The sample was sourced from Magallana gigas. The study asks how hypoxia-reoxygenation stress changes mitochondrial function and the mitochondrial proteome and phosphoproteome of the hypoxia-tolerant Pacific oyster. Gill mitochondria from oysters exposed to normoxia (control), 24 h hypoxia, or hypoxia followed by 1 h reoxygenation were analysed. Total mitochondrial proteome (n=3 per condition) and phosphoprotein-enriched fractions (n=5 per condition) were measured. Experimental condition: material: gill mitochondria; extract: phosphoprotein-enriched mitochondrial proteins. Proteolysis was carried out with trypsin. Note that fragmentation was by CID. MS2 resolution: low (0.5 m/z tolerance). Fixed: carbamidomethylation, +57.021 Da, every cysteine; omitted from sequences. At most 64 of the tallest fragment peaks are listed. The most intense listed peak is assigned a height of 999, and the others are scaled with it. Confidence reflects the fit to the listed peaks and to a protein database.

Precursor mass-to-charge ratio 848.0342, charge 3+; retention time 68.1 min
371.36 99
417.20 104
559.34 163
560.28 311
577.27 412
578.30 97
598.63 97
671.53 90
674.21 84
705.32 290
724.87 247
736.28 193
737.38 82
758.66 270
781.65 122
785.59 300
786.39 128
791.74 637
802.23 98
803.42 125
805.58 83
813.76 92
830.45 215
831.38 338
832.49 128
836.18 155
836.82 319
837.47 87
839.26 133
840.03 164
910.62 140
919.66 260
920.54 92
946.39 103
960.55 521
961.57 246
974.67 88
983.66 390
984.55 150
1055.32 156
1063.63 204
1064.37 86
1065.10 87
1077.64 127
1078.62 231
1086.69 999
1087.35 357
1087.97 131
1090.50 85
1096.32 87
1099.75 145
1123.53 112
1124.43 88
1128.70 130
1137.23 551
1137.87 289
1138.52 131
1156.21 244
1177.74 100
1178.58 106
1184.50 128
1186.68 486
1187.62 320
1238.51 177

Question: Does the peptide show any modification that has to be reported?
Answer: No, none to report.

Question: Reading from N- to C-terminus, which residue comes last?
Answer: Arginine (R)

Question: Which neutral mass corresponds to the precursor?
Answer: The expression (m/z − 1.00728) × 3 evaluates to 2541.081 Da.

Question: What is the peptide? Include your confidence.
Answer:
  AVVTPYHNGPCYSDEFQCANGR (prob. 99%)

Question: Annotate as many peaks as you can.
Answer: y4 = 417.20, y5 = 577.27, y6 = 705.32, y9 = 1096.32, y13++ = 802.23, y18++ = 1086.69, y18+++ = 724.87, y19++ = 1137.23, y20++ = 1186.68, y20+++ = 791.74, b4 = 371.36, b11++ = 598.63, b14++ = 781.65, b16++ = 919.66, b17++ = 983.66, b18++ = 1063.63, b20++ = 1156.21, b21++ = 1184.50, b15-H2O++ = 836.82, y5 M+1 = 578.30